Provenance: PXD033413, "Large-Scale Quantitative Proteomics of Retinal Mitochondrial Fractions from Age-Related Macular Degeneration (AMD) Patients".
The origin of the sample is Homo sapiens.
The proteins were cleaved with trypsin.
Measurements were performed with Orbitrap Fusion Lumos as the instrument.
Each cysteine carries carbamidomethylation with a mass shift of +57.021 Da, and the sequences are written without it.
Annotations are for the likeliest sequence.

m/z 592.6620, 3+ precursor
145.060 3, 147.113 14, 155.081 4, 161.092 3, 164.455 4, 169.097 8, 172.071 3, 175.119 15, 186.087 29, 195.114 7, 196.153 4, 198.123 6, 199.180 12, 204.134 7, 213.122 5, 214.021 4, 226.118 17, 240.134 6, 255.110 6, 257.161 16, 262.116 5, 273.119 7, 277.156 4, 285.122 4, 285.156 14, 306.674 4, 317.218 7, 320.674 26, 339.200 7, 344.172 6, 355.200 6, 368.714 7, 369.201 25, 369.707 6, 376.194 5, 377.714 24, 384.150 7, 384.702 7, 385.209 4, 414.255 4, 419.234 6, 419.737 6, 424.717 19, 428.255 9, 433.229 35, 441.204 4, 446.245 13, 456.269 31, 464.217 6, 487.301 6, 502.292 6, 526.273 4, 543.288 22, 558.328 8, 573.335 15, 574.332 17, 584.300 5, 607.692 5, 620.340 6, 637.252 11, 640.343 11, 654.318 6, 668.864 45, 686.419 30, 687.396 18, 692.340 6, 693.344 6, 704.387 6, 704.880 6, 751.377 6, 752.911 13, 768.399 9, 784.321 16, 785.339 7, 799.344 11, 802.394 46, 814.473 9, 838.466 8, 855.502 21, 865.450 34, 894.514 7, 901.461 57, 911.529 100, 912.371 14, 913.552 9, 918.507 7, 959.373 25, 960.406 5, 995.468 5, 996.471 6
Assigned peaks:
147.113,y1
320.674,b5 2+
339.200,int PQL
369.201,b6 2+
424.717,b7-NH3 2+
433.229,b7 2+
456.269,y9 2+
502.292,y5
543.288,b4
573.335,y6
640.343,b5
686.419,y7
814.473,y8
865.450,b7
911.529,y9
ID: RKEEPPQPQLANGALK (99%)
Theoretical neutral mass: 1774.9690 Da | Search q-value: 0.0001 | Taxon: Homo sapiens | Measured neutral mass: 1774.964 Da | Order not fixed by the main ion series: R1-E4, N12-L15